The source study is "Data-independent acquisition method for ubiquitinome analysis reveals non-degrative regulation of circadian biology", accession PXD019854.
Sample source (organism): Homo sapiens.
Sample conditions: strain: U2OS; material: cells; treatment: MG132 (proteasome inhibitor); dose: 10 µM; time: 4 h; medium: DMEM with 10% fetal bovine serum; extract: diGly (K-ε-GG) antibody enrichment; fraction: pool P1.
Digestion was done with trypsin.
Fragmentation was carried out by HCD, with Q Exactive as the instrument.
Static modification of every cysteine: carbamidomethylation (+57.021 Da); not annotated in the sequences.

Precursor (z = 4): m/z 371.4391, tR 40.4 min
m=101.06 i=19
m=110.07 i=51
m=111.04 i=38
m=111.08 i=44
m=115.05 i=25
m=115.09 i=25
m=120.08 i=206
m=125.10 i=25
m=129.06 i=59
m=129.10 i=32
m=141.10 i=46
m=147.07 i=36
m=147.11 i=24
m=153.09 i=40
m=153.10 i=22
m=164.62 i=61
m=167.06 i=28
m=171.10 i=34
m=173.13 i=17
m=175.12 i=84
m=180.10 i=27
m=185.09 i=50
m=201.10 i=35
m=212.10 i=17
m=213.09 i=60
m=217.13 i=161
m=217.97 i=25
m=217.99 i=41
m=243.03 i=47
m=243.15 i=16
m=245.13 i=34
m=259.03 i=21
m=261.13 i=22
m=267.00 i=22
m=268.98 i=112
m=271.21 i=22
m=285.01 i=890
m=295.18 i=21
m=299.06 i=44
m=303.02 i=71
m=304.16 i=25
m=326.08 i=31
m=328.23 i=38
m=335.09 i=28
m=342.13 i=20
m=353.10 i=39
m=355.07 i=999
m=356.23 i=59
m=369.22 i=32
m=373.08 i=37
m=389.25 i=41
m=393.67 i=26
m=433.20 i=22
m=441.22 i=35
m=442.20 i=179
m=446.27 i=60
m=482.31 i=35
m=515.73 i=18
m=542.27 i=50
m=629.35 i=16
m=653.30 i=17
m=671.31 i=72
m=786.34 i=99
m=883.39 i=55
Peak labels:
ion	m/z
y1 +R	175.12
y2 +E	304.16
y3 +H	441.22
y4 +T	542.27
y5 +E	671.31
y6 +D	786.34
y6++	393.67
y7 +P	883.39
y7++	442.20
y8++ +F	515.73
b2 +K(+114.04)L	356.23
y5-H2O	653.30
y7-H2O++	433.20
a2	328.23
int. PDE	342.13
imm H	110.07
imm F	120.08
Leading candidate: K(+114.04)LPFPDETHER 0.99
PTMs: a diglycine remnant of ubiquitin on K1
Monoisotopic mass: 1481.7263 Da
Precursor error: +0.7 ppm
Explained intensity: 23%
Bond coverage: 9 of 10
Organism: Homo sapiens